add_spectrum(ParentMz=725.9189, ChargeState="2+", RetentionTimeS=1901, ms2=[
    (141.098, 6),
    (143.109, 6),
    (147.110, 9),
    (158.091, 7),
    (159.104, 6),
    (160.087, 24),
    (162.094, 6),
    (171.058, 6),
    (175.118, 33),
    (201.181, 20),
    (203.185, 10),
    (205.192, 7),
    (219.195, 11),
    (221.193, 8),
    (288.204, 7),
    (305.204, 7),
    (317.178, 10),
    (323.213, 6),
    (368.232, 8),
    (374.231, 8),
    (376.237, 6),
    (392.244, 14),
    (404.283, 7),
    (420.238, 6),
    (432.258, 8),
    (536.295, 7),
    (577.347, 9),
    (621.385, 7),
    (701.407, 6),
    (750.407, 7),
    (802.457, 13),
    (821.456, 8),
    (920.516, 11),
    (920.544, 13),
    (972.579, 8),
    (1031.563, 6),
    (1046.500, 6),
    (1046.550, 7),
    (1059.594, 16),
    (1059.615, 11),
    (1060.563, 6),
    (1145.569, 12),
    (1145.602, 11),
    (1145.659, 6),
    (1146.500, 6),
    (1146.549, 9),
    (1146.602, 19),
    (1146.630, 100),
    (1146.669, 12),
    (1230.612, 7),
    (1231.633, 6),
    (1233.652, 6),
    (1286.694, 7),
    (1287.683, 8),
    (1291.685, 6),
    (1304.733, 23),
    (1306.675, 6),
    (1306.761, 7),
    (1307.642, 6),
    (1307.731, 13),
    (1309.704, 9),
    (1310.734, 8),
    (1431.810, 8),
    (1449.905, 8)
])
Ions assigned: 175.12: y1 | 701.41: y6 | 802.46: y7 | 1059.59: y10 | 392.24: b1 | 536.30: b3 | 821.46: b6 | 920.54: b7 | 158.09: y1-NH3
Rank 1: [iTRAQ8plex]-SSGLTAVWVAR 0.99
Chemical formula: C58[13C]7H107N18[15N]O18
Calculated mass: 1449.8247 Da
Error: -1.0 ppm
Matched intensity: 17%
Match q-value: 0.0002
Species: Mus musculus
Measured neutral mass: 1449.823 Da
Residues whose order the peaks leave open: S2-G3, W8-A10

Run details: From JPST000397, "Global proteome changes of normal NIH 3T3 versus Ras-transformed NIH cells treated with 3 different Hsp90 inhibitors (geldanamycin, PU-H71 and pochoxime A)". Sample origin: Mus musculus. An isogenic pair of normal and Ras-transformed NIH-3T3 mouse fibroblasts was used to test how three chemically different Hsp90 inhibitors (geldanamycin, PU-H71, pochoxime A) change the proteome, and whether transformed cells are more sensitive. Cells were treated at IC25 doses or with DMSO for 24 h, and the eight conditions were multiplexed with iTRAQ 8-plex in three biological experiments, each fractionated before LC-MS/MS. Sample conditions: material: cultured fibroblast cells; time: 24 h treatment; medium: DMEM with 10% fetal bovine serum; mixed in run: normal NIH-3T3 and Ras-transformed NIH-3T3 cells treated with vehicle (DMSO), geldanamycin, PU-H71 or pochoxime A. The peptides result from digestion with trypsin. The experiment used TripleTOF 5600 as its mass spectrometer.